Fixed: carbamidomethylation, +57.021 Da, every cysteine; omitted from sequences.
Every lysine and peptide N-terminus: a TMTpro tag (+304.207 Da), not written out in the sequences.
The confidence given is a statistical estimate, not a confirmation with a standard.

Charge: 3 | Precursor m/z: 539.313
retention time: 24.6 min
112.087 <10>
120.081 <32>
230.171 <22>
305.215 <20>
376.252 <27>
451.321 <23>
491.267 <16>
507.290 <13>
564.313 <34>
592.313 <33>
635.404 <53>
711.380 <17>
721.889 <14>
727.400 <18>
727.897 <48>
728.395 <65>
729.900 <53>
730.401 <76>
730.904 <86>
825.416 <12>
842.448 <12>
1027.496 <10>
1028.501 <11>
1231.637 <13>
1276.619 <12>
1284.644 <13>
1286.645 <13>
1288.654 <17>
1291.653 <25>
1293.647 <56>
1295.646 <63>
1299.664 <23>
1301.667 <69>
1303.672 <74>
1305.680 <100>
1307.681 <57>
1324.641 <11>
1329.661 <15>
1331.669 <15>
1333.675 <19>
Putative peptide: AMGFNRPSK, very strong
Modified residues: only the fixed ones
Elemental formula: C59[13C]14H120N16[15N]4O18S
Monoisotopic mass: 1614.9161 Da
Share of listed intensity explained: 20%
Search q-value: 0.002
Termini: one end was not made by the enzyme
Stretches of unproven order: P7-S8
Marked peaks: immonium R-NH3 at 112.087; immonium F at 120.081; intact tag at 305.215; b1 at 376.252; y1 at 451.321; b6++ at 491.267; b2 at 507.290; b3 at 564.313; y3 at 635.404; b4 at 711.380; b5 at 825.416

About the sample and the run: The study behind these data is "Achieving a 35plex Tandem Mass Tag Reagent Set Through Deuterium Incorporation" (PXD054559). The sample comes from Homo sapiens. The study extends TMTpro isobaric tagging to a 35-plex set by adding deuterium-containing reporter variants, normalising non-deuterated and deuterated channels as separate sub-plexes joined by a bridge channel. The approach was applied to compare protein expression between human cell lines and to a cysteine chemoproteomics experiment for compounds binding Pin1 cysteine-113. Experimental condition: material: cells. Proteolysis: trypsin. Fragmented using HCD.